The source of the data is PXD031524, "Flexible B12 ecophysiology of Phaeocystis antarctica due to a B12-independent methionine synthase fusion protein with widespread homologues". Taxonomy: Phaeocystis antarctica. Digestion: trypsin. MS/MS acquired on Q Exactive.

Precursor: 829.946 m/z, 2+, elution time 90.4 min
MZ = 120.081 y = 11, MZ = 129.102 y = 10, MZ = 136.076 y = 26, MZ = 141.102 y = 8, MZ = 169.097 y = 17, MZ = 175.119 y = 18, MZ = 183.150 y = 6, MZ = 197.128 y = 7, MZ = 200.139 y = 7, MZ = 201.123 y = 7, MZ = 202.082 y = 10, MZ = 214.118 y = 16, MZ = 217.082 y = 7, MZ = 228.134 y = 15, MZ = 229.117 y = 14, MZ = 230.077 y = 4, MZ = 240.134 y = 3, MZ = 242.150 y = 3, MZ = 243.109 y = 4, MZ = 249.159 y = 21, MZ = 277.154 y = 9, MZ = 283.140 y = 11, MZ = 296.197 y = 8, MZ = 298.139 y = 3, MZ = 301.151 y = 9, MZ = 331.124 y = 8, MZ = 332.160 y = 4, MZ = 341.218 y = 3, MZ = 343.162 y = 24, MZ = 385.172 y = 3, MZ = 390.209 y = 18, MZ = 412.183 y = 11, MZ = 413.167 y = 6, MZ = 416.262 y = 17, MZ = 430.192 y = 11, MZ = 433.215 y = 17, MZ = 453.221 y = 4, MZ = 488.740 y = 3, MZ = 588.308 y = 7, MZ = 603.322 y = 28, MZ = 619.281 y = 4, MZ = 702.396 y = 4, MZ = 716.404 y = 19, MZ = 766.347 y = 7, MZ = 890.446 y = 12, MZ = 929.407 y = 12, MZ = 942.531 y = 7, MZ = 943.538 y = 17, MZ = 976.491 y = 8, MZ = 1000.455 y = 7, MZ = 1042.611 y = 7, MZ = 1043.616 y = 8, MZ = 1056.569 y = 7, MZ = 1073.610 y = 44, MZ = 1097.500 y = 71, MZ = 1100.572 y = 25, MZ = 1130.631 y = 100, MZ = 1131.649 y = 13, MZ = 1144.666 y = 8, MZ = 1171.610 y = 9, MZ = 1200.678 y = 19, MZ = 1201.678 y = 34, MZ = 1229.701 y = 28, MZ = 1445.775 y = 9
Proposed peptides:
1) VNSEVGPFLLGIGGGSR: 99%
Chemical formula: C73H119N21O23
Share of listed intensity explained: 42%
Bond coverage: 9 of 16
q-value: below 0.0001
Taxon: Phaeocystis antarctica
Neutral mass: 1657.877 Da
Residues the ladder does not order: V1-N2, P7-L9, G11-I12, G13-S16
Peak labels:
m/z 120.081: imm(F)
m/z 175.119: y1
m/z 202.082: internal GGS
m/z 214.118: b2
m/z 228.134: internal GIG
m/z 283.140: b3-H2O
m/z 301.151: b3
m/z 331.124: internal NSE
m/z 341.218: internal LGIG
m/z 412.183: b4-H2O
m/z 413.167: b4-NH3
m/z 430.192: b4
m/z 433.215: y5
m/z 603.322: y7
m/z 716.404: y8
m/z 1056.569: b10
m/z 1073.610: y11
m/z 1130.631: y12
m/z 1229.701: y13
m/z 1445.775: y15
Another precursor seems to contribute: YLGETVNQAVITVPAYFNDSQR (3+, m/z 829.08): b2 277.154, y3 390.209, y5 619.281, y6 766.347, y7 929.407, y8 1000.455, y9 1097.500